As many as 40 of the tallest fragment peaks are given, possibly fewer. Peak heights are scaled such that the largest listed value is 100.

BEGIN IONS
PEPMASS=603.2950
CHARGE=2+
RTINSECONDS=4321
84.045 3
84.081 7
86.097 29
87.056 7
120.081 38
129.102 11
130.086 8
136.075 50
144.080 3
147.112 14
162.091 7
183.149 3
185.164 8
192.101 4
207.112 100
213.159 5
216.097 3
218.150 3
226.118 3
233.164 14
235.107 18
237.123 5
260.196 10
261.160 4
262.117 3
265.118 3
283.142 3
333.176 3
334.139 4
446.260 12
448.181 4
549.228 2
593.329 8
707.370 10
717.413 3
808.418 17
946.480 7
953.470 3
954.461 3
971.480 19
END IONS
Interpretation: SFYTNFGEIK
Probability: 99%
Modified residues: none | Mass error: -0.8 ppm | Matched intensity: 84% | Bond coverage: 7 of 9 | Observed mass: 1204.575 Da | Order not fixed by the main ion series: S1-F2, G7-E8
Assignments:
  147.112 y1 +K
  260.196 y2 +I
  446.260 y4 +GE
  593.329 y5 +F
  707.370 y6 +N
  808.418 y7 +T
  971.480 y8 +Y
  235.107 b2 +SF
  129.102 y1-18
  130.086 y1-17
  953.470 y8-18
  954.461 y8-17
  207.112 a2
  216.097 internal TN
  237.123 internal YT-28
  262.117 internal NF
  265.118 internal YT
  334.139 internal FGE
  448.181 internal NFGE
  84.045 E-18 immonium
  84.081 K-17 immonium
  86.097 L/I immonium
  87.056 N immonium
  120.081 F immonium
  136.075 Y immonium

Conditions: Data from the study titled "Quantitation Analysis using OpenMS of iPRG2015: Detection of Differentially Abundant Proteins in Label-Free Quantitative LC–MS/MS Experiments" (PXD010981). The sample is from Saccharomyces cerevisiae. Experimental condition: strain: S288c (ATCC 204508); material: tryptic digest of whole cells with spiked-in protein digests; spike-in mixture: sample 1. Cleavage enzyme: trypsin. Acquisition: HCD on Q Exactive.